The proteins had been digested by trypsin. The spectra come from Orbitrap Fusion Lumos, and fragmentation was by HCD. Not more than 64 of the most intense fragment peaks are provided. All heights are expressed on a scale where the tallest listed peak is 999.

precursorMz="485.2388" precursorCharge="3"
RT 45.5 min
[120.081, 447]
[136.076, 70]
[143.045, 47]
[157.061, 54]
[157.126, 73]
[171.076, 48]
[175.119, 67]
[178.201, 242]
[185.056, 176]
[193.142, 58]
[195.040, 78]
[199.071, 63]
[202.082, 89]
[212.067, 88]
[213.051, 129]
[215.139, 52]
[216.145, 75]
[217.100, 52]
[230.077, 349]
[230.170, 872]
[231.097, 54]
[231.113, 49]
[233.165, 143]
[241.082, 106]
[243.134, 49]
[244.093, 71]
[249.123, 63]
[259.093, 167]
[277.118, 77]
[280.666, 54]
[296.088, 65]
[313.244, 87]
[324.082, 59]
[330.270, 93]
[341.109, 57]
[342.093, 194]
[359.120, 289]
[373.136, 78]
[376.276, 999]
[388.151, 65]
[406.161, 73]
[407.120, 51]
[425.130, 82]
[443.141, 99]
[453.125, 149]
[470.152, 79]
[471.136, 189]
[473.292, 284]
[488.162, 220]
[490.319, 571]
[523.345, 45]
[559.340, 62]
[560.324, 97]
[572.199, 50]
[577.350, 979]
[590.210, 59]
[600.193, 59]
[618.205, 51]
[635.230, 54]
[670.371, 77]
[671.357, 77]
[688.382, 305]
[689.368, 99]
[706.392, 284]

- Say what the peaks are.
  120.081: imm. F; 202.082: a2; 212.067: b2-H2O; 213.051: b2-NH3; 215.139: internal LE-CO; 230.077: b2; 230.170: tag ion; 231.097: internal EE-CO; 241.082: internal EE-H2O; 243.134: internal LE; 244.093: internal NE; 249.123: internal EF-CO; 259.093: internal EE; 277.118: internal EF; 280.666: y3-NH3²⁺; 341.109: b3-H2O; 342.093: b3-NH3; 359.120: b3; 373.136: internal NEE; 376.276: y1; 388.151: internal EEF-H2O; 406.161: internal EEF; 470.152: b4-H2O; 471.136: b4-NH3; 473.292: y2-NH3; 488.162: b4; 490.319: y2; 559.340: y3-H2O; 560.324: y3-NH3; 577.350: y3; 618.205: b5-NH3; 635.230: b5; 688.382: y4-H2O; 689.368: y4-NH3; 706.392: y4

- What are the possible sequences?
  1. DNEEFLESNK[TMT6plex] (99%)